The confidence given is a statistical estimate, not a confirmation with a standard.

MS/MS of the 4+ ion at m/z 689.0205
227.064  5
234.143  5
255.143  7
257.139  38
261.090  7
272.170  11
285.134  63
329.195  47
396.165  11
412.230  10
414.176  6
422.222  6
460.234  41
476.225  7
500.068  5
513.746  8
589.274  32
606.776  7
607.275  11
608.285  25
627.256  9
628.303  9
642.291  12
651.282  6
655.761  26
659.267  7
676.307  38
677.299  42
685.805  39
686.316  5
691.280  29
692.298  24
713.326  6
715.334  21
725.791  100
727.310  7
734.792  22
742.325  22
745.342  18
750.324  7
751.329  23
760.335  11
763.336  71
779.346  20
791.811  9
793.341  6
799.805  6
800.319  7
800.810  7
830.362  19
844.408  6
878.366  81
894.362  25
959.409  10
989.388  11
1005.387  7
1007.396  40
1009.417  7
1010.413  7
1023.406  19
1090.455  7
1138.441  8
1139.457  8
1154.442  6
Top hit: HFES(ph)TGRASAEGASMM(ox)EDSSEMGPR (confidence 0.55) or HFESTGRAS(ph)AEGASMM(ox)EDSSEMGPR (confidence 0.35) or HFEST(ph)GRASAEGASMM(ox)EDSSEMGPR (confidence 0.10)
Positional isomers that this scan does not fully resolve.
Observed mass: 2752.053 Da
Peak assignments (top candidate):
- 272.170: y2
- 329.195: y3
- 460.234: y4
- 589.274: y5
- 676.307: y6
- 763.336: y7
- 878.366: y8
- 1007.396: y9
- 1154.442: y10
- 285.134: b2
- 414.176: b3
- 627.256: b11²⁺
- 655.761: b12²⁺
- 691.280: b13²⁺
- 734.792: b14²⁺
- 800.319: b15²⁺
- 255.143: y2-NH3
- 989.388: y9-H2O
- 1090.455: y10-CH4SO
- 396.165: b3-H2O
- 513.746: b10-H3PO4²⁺
- 606.776: b12-H3PO4²⁺
- 642.291: b13-H3PO4²⁺
- 685.805: b14-H3PO4²⁺
- 725.791: b14-H2O²⁺
- 751.329: b15-H3PO4²⁺
- 791.811: b15-NH3²⁺
- 257.139: a2
- 261.090: int. EM
- 686.316: b14-H3PO4²⁺ iso1
- 800.810: b15²⁺ iso1

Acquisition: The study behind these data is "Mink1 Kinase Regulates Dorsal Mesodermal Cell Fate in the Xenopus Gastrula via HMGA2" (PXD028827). Sample organism: Xenopus tropicalis. Instrument: LTQ Orbitrap Elite.